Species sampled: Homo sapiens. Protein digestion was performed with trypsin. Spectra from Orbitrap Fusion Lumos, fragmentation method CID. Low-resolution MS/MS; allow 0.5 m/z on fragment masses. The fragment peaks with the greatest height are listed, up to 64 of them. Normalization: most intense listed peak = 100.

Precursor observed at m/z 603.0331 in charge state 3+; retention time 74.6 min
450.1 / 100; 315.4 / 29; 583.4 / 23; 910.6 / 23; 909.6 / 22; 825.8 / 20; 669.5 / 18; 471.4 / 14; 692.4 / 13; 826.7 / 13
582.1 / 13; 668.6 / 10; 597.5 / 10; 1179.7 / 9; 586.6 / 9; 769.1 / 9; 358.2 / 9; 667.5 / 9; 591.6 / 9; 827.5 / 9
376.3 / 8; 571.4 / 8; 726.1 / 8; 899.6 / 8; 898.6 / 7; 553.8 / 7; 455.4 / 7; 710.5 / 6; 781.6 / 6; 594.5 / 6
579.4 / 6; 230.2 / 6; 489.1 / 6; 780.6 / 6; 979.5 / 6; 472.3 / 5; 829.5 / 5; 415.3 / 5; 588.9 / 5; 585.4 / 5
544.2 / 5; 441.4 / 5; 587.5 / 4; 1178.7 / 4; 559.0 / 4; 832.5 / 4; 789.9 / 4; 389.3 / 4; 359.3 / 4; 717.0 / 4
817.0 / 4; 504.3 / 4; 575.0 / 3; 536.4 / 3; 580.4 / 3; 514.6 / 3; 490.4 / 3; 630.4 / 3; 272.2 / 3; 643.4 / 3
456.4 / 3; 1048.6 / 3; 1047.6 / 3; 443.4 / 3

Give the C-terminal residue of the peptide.
Arginine (R).

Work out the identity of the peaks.
y2 272.2
y3(2+) 315.4
y6 898.6
y6(2+) 450.1
b1 358.2
b2 471.4
b4 667.5
b5 780.6
b6 909.6
b6(2+) 455.4
b9 1178.7
b11(2+) 817.0
a2 443.4
b2+i 472.3

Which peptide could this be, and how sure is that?
#1 (+229.16)-QLPVLEPGDK(+229.16)PR, near certain

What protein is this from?
Rab9 effector protein with kelch motifs (RABEPK, Q7Z6M1), residues 3 to 14.

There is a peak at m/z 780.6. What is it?
The peak at m/z 780.6 is assigned to b5, which represents the first 5 residues (QLPVL), charge 1+.

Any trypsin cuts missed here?
There are none.